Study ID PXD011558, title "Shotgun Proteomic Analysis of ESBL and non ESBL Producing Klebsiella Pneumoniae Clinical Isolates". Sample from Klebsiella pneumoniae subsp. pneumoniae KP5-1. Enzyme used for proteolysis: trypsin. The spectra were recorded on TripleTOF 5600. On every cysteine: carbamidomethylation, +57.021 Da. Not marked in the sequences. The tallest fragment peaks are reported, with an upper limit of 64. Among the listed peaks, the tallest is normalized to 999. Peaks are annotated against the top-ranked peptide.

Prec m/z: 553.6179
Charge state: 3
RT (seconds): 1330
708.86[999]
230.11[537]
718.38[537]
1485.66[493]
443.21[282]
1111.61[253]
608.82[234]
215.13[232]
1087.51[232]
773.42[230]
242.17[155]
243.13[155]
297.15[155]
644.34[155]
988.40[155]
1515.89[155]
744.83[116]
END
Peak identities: 215.13 (a2); 243.13 (b2); 297.15 (int. QAP); 443.21 (b4); 608.82 (y11^2+); 644.34 (y12^2+); 708.86 (y13^2+)
Rank 1: IEEALGEQAPFNGRK
ID confidence: 90%
Alternative assignments: nothing close
Mods: none
Formula: C72H115N21O24
Matched intensity: 44%
Cleavages seen: 3 of 14
Protein's organism: Klebsiella pneumoniae
Residues the ladder does not order: I1-E2, L5-K15